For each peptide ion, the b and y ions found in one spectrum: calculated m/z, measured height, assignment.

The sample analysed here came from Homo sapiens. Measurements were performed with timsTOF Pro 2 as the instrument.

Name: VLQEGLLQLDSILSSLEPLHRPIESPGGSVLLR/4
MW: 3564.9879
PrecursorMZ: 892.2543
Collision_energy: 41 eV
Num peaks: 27
341.22 23 b3
443.26 40 y9(2+)
470.26 100 b4
527.28 34 b5
612.85 55 y12(2+)
640.37 97 b6
690.90 51 y13(2+)
753.45 98 b7
759.43 47 y14(2+)
798.48 20 y8
815.97 60 y15(2+)
864.50 98 y16(2+)
881.51 58 b8
885.52 11 y9
929.02 60 y17(2+)
985.56 56 y18(2+)
994.59 37 b9
1014.56 65 y10
1029.08 45 y19(2+)
1072.59 62 y20(2+)
1129.14 68 y21(2+)
1185.68 38 y22(2+)
1196.65 32 b11
1224.69 31 y12
1286.71 48 y24(2+)
1343.25 52 y25(2+)
1407.28 41 y26(2+)

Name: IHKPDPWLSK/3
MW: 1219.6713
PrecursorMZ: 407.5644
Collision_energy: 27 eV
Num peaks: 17
234.14 39 y2
251.15 6 b2
296.17 67 b5(2+)
347.23 49 y3
379.25 63 b3
437.73 100 b7(2+)
476.30 28 b4
485.77 62 y8(2+)
494.27 32 b8(2+)
533.31 71 y4
554.30 52 y9(2+)
591.32 53 b5
630.36 67 y5
745.39 6 y6
842.44 61 y7
874.46 57 b7
970.54 26 y8

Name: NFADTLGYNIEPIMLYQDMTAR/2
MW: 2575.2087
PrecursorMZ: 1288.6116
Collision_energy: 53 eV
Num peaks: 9
347.20 100 y3
662.31 78 b6
721.33 46 y6
882.40 67 b8
884.39 33 y7
1109.53 65 b10
1128.52 34 y9
1238.57 30 b11
1338.65 35 y11

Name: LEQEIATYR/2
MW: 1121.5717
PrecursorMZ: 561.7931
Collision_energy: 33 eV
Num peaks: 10
243.13 25 b2
338.18 22 y2
371.19 35 b3
439.23 53 y3
500.24 15 b4
510.27 39 y4
623.35 65 y5
752.39 96 y6
880.45 100 y7
1009.49 35 y8

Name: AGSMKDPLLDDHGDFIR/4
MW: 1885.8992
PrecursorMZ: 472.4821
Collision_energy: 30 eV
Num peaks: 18
372.69 100 y6(2+)
430.21 33 y7(2+)
435.27 36 y3
487.72 51 y8(2+)
544.26 30 y9(2+)
590.26 95 b6
607.32 46 y5
649.33 53 y11(2+)
687.31 59 b7
706.84 47 y12(2+)
744.38 41 y6
770.89 54 y13(2+)
800.36 5 b15(2+)
800.40 34 b8
859.41 35 y7
974.43 12 y8
1087.52 24 y9
1297.65 18 y11

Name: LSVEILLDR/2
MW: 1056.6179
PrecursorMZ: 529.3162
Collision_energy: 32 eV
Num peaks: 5
516.31 34 y4
629.40 38 y5
758.44 100 y6
857.51 42 y7
944.54 18 y8

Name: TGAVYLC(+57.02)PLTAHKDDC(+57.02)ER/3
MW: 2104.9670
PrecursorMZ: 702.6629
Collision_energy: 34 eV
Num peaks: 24
230.11 40 b3
329.18 47 b4
464.19 24 y3
480.20 62 y7(2+)
492.25 24 b5
515.72 32 y8(2+)
566.25 39 y9(2+)
579.22 28 y4
605.33 43 b6
622.79 30 y10(2+)
671.31 70 y11(2+)
694.25 49 y5
751.33 67 y12(2+)
764.38 4 b14(2+)
807.87 100 y13(2+)
822.34 40 y6
889.40 71 y14(2+)
938.94 68 y15(2+)
959.40 31 y7
974.46 71 y16(2+)
1002.97 42 y17(2+)
1030.44 36 y8
1131.48 38 y9
1341.62 54 y11

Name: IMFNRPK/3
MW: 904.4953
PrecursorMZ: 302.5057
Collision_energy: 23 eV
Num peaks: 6
244.17 39 y2
331.19 55 y5(2+)
396.71 25 y6(2+)
400.27 26 y3
514.31 46 y4
661.38 100 y5